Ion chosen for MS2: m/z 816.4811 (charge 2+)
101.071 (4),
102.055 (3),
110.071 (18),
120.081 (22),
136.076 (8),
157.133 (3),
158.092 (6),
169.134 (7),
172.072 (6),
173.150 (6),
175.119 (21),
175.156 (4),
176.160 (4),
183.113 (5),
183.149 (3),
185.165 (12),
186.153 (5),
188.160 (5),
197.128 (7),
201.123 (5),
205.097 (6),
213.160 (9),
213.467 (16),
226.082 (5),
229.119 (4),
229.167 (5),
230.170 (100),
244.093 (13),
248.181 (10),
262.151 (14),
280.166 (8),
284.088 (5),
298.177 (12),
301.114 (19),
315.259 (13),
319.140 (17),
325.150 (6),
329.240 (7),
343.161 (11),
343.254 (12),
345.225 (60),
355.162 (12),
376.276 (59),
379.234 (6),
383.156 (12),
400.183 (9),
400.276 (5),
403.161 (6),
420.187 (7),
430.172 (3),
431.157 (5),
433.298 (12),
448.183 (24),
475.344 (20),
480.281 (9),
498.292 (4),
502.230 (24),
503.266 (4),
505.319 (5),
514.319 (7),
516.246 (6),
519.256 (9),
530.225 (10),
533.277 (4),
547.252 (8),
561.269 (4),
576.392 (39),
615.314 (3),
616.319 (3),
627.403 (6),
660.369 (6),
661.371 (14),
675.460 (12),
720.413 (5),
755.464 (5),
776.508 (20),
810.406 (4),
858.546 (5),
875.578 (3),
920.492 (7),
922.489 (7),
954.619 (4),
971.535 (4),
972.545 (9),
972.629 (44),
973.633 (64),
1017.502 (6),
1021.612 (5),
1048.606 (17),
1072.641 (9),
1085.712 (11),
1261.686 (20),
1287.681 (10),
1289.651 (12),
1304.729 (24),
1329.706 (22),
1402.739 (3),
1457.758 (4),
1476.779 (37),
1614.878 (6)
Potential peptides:
#1 FGNEVIPVTVTVK[TMT6plex] (prob. 99%)
Modifications: a TMT 6/10/11-plex tag on K13
Calculated monoisotopic mass: 1630.9497 Da
Mass error: -1.3 ppm
Protein: Acetyl-CoA acetyltransferase, mitochondrial (ACAT1, P24752)
Position in protein: 231-243
Species: Homo sapiens
Observed mass: 1630.948 Da
Identified fragments:
- 376.28: y1+ +K[TMT6plex]
- 475.34: y2+ +V
- 576.39: y3+ +T
- 675.46: y4+ +V
- 776.51: y5+ +T
- 875.58: y6+ +V
- 972.63: y7+ +P
- 1085.71: y8+ +I
- 205.10: b2+ +FG
- 319.14: b3+ +N
- 448.18: b4+ +E
- 547.25: b5+ +V
- 858.55: y6-NH3+
- 954.62: y7-H2O+
- 430.17: b4-H2O+
- 431.16: b4-NH3+
- 530.23: b5-NH3+
- 420.19: a4+
- 519.26: a5+
- 280.17: int. PVT-H2O
- 298.18: int. PVT
- 301.11: int. GNE
- 325.15: int. NEV-H2O
- 343.16: int. NEV
- 400.18: int. GNEV
- 498.29: int. PVTVT
- 102.06: E immonium
- 120.08: F immonium
- 230.17: cleaved tag

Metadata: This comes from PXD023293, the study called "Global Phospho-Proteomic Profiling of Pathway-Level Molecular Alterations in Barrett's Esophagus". Species sampled: Homo sapiens. Conditions of this sample: material: esophageal biopsy; multiplexed: Barrett's esophagus, paired adjacent normal and non-Barrett's control biopsies. Peptides were generated by digestion with trypsin. Acquired on Q Exactive HF-X. Note that fragments of known charge are reported as if singly charged.